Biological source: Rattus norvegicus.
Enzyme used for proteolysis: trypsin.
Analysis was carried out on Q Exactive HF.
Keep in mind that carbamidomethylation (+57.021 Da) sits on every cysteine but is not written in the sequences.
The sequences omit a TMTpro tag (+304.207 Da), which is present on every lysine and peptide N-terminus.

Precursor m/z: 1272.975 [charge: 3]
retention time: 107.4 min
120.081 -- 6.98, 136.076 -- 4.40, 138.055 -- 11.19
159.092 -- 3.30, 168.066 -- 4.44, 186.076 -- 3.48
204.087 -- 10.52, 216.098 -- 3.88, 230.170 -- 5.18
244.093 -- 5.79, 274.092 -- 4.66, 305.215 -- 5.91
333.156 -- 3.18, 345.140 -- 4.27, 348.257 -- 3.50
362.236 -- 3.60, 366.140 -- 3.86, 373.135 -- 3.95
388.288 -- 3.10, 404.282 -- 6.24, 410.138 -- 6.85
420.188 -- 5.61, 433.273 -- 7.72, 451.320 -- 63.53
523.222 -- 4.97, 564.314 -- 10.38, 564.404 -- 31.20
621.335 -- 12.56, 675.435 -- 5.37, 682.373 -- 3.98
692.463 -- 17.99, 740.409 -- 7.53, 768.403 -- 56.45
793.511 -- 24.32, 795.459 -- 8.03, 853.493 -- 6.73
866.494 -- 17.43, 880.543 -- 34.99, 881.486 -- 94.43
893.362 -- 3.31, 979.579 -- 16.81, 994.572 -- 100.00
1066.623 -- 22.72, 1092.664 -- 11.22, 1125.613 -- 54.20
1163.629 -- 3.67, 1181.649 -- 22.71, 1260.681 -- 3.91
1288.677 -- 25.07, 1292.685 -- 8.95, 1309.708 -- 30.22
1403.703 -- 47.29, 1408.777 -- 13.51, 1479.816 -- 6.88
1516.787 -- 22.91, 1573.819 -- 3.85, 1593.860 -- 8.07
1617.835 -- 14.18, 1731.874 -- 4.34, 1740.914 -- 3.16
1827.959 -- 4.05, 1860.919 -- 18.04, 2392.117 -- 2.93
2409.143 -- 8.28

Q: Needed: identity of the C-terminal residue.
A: Lysine (K).

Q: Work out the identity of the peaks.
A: immonium F at 120.081, immonium Y at 136.076, immonium W at 159.092, TN internal at 216.098, NE internal at 244.093, intact tag at 305.215, FNA internal at 333.156, TNE internal at 345.140, b1 at 362.236, NEE internal at 373.135, MYD internal at 410.138, SFNA internal at 420.188, b2 at 433.273, y1 at 451.320, LMYD internal at 523.222, b3 at 564.314, y2 at 564.404, b4 at 621.335, y3-17 at 675.435, y3 at 692.463, y10^2 at 740.409, b5 at 768.403, y4 at 793.511, a6 at 853.493, y5 at 880.543, b6 at 881.486, b7 at 994.572, y6 at 1066.623, b8 at 1125.613, y7-18 at 1163.629, y7 at 1181.649, a9 at 1260.681, b9 at 1288.677, y8-17 at 1292.685, y8 at 1309.708, b10 at 1403.703, y9 at 1408.777, y10 at 1479.816, b11 at 1516.787, y11 at 1593.860, b12 at 1617.835, b13 at 1731.874, y12 at 1740.914, y13 at 1827.959, b14 at 1860.919, b19-17 at 2392.117, b19 at 2409.143

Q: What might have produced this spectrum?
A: {"GAMGFILMYDITNEESFNAVQDWSTQIK": "99%"}

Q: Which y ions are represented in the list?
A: y1, y2, y3, y4, y5, y6, y7, y8, y9, y10, y11, y12 and y13.

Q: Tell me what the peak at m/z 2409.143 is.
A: Identity of m/z 2409.143: b19 - the first 19 residues (GAMGFILMYDITNEESFNA), charge 1+.